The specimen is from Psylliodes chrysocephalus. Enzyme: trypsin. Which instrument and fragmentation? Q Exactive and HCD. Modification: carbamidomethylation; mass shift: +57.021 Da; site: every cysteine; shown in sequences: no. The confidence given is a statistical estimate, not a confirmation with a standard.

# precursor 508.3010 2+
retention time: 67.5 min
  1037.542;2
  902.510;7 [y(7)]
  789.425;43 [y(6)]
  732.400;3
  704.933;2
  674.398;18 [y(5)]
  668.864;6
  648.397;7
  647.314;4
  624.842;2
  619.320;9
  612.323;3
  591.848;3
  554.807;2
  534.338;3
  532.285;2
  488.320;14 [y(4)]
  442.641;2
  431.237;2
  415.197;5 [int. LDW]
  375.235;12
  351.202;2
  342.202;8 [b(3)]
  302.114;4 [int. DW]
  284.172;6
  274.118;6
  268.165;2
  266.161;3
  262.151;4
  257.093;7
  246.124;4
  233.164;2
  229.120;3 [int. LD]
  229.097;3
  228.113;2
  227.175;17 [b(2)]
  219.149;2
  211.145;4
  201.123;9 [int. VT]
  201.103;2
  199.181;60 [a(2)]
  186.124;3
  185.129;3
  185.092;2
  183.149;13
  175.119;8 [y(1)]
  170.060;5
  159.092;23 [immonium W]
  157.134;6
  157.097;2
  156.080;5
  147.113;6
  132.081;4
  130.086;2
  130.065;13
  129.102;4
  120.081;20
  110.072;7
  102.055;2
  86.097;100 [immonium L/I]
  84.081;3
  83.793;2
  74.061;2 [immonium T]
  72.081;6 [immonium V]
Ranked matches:
- ILDWVTIR [99%]
Chemical formula: C48H78N12O12 | Theoretical neutral mass: 1014.5862 Da | Cleavages seen: 5 of 7 | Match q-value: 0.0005 | Order taken from the database: V5-I7
Another precursor seems to contribute: WSPLGTFLSTFHK, charge 3, m/z 507.60; its peaks: 147.113 is y(1), 274.118 is b(2), 284.172 is y(2), 431.237 is y(3), 532.285 is y(4), 619.320 is y(5), 732.400 is y(6), 1037.542 is y(9)